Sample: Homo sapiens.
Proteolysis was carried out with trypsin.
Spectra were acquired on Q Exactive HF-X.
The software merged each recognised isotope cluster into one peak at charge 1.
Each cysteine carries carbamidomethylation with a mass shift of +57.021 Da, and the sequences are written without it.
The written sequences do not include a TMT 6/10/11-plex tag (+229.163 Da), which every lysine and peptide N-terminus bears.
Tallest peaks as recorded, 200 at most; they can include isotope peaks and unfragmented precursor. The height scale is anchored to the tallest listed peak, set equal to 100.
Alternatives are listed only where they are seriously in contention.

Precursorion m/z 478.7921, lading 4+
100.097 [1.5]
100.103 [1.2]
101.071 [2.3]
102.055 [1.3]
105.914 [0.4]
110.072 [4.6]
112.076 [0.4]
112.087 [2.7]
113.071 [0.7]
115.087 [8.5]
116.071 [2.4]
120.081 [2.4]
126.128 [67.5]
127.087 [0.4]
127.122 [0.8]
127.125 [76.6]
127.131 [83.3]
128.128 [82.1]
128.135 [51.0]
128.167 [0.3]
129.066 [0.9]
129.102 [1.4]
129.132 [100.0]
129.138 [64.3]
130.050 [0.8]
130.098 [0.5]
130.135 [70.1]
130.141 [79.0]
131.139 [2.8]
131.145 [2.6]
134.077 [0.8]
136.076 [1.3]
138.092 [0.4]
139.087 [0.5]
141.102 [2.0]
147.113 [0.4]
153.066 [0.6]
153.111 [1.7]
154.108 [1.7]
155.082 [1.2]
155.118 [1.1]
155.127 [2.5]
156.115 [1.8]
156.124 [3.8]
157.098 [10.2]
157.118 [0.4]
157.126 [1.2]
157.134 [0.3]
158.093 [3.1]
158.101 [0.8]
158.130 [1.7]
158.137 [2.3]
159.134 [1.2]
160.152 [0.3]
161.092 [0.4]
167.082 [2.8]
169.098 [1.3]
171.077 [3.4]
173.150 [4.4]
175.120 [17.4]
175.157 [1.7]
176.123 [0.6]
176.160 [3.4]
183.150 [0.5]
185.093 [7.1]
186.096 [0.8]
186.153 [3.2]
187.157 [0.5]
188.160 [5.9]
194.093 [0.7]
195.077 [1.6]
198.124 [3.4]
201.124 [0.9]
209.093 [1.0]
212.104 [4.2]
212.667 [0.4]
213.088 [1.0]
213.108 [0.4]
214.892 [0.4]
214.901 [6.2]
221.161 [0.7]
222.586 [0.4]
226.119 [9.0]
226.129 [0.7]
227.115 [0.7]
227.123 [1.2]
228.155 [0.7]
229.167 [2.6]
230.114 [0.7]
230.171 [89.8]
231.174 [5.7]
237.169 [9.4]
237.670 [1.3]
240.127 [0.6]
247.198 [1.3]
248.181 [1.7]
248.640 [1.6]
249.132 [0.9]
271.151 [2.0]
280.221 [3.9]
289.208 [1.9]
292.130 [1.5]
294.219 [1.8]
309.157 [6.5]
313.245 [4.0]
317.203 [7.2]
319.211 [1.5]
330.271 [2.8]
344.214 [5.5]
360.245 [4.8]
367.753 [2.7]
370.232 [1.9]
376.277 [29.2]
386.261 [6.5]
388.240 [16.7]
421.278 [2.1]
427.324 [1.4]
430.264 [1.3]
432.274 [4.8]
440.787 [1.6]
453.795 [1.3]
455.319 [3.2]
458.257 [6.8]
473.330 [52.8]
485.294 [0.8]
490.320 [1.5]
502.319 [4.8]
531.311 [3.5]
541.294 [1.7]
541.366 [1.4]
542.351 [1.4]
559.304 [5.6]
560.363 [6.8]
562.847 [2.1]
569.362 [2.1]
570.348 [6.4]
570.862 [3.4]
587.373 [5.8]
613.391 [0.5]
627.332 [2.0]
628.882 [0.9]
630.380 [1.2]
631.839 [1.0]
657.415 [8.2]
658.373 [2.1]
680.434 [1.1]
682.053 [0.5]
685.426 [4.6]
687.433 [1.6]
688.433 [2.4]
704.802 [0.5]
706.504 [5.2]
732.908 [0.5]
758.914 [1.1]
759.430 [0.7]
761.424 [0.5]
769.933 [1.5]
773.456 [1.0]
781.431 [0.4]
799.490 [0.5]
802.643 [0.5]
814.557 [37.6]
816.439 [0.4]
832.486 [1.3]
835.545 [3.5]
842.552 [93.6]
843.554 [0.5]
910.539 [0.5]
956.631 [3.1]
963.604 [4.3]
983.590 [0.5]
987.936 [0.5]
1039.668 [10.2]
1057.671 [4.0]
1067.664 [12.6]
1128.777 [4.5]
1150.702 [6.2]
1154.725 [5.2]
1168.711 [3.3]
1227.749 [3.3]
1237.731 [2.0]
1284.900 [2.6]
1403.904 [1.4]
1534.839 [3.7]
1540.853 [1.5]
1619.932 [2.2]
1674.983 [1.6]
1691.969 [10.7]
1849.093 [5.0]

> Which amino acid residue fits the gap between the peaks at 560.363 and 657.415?
It works out to 97.052, which fits proline (P) (residue mass 97.053).

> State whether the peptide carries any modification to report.
No, none to report.

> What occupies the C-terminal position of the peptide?
Lysine, i.e. K.

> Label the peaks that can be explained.
y(1)+ +K at 376.277, y(2)+ +P at 473.330, y(2)++ at 237.169, y(3)+ +S at 560.363, y(4)+ +P at 657.415, b(1)+ +S at 317.203, b(2)+ +A at 388.240, b(3)+ +P at 485.294, b(4)+ +K at 842.552, b(6)+ +PQ at 1067.664, b(7)+ +T at 1168.711, y(2)-H2O+ at 455.319, y(3)-H2O+ at 542.351, b(2)-H2O+ at 370.232, b(7)-H2O+ at 1150.702, b(8)-H2O+ at 1237.731, a(1)+ at 289.208, a(2)+ at 360.245, a(4)+ at 814.557, a(6)+ at 1039.668, int. PKPQ at 680.434, imm(Q) at 101.071, cleaved tag at 230.171, reporter at 126.128, reporter at 127.122, reporter at 127.125, reporter at 127.131, reporter at 128.128, reporter at 128.135, reporter at 129.132, reporter at 129.138, reporter at 130.135, reporter at 130.141, reporter at 131.139, reporter at 131.145, cleaved tag M+1 at 231.174, y(2)++ M+1 at 237.670, b(4)+ M+1 at 843.554

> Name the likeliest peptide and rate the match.
SAPKPQTSPSPK
Posterior probability: 99%

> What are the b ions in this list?
b1, b2, b3, b4, b6 and b7.

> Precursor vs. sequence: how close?
Expected m/z 478.7922; deviation -0.3 ppm.